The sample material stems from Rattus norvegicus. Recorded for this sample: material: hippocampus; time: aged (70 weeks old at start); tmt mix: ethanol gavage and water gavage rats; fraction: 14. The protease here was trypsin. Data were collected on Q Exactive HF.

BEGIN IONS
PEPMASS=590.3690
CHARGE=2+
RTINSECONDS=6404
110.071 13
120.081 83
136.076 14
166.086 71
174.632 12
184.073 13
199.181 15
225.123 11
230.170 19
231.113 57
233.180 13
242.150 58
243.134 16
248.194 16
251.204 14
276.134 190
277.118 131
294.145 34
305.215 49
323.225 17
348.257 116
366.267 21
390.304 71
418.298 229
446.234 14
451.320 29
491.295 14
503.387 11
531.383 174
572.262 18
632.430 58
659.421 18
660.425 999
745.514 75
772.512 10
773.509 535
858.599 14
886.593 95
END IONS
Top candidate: (+304.21)-IIEILQF
Match probability: 95%
Not ruled out: none
Modified residues: a TMTpro tag on the N-terminus
Precursor error: -0.1 ppm
Share of listed intensity explained: 87%
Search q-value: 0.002
Measured neutral mass: 1178.723 Da
Cleavage: one end was not made by the enzyme
Residues whose order the peaks leave open: none
Fragment assignments: y1 (166.09) | y2 (294.15) | b1 (418.30) | b2 (531.38) | b3 (660.43) | b4 (773.51) | b5 (886.59) | y2-H2O (276.13) | y2-NH3 (277.12) | a1 (390.30) | a2 (503.39) | a3 (632.43) | a4 (745.51) | a5 (858.60) | internal IE-H2O (225.12) | internal LQ (242.15) | internal IE (243.13) | imm(F) (120.08) | cleaved tag (305.22)